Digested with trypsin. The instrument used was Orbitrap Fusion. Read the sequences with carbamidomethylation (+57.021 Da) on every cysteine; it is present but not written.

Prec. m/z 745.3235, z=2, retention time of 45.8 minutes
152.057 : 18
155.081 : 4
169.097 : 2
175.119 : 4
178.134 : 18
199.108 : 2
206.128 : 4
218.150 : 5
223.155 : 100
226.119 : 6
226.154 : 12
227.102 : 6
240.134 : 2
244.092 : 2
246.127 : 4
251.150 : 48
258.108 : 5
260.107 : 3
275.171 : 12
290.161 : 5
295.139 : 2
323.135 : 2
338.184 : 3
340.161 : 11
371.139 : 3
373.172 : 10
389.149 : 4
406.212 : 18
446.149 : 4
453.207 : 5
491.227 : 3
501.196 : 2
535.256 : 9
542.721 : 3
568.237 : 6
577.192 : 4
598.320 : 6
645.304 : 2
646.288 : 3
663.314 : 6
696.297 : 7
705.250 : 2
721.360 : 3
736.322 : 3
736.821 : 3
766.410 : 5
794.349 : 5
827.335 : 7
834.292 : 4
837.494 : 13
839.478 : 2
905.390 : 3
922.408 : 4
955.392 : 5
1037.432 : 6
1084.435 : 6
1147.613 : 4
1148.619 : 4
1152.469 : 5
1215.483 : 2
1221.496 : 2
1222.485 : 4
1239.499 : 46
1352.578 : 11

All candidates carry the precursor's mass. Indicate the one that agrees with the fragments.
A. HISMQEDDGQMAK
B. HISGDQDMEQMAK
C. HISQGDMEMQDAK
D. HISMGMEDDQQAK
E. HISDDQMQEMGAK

It's E: HISDDQMQEMGAK.

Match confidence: 0.99
Peak labels:
218.15  y2
275.17  y3
406.21  y4
535.26  y5
663.31  y6
794.35  y7
922.41  y8
1037.43  y9
1152.47  y10
1239.50  y11
1352.58  y12
251.15  b2
338.18  b3
453.21  b4
568.24  b5
696.30  b6
827.34  b7
955.39  b8
1084.44  b9
542.72  b9^2+
1215.48  b10
645.30  y6-H2O
646.29  y6-NH3
905.39  y8-NH3
1221.50  y11-H2O
1222.49  y11-NH3
223.16  a2
736.32  prec-H2O^2+
736.82  prec-NH3^2+
244.09  internal-DQ
258.11  internal-QE
260.11  internal-QM
371.14  internal-MQE-H2O
389.15  internal-MQE
446.15  internal-SDDQ